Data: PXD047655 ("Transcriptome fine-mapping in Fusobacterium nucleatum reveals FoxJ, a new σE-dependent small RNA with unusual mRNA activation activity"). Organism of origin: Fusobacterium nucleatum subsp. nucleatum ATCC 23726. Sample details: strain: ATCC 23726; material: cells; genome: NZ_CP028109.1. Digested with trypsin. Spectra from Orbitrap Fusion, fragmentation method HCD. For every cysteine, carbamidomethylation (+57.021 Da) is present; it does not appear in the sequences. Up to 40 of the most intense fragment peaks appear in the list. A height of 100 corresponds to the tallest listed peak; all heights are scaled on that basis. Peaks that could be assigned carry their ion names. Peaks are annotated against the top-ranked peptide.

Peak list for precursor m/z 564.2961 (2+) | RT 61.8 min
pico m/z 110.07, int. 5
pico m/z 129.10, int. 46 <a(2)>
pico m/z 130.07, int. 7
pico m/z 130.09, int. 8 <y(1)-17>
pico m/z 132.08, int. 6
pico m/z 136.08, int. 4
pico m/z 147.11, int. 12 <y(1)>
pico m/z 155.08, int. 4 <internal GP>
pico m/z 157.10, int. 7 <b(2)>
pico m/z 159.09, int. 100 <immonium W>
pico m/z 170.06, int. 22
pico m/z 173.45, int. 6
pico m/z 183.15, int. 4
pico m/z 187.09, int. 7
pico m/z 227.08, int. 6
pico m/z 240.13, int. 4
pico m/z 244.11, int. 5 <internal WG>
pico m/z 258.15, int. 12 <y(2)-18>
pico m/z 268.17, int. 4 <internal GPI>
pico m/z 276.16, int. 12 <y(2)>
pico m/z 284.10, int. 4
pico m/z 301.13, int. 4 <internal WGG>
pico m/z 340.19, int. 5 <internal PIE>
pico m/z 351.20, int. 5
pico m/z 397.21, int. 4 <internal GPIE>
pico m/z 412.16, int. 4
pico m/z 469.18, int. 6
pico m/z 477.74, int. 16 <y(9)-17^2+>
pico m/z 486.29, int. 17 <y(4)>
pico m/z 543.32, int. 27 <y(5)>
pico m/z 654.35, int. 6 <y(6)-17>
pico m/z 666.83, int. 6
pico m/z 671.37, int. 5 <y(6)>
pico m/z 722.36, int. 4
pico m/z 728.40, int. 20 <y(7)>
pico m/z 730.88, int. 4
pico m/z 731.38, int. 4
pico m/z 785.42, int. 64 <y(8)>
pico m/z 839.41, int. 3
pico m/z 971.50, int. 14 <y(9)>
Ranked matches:
1) GVWGGQGPIEK, 99%
Mods: none
Error: +0.5 ppm
Bond coverage: 8 of 10
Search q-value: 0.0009
Protein match: 2-hydroxyglutaryl-CoA dehydratase D-component (hgdB, D5RC19)
Protein positions: 54-64
Protein's organism: Fusobacterium nucleatum
Precursor neutral mass: 1126.578 Da
Termini: one end was not made by the enzyme
Order not fixed by the main ion series: G1-V2, P8-I9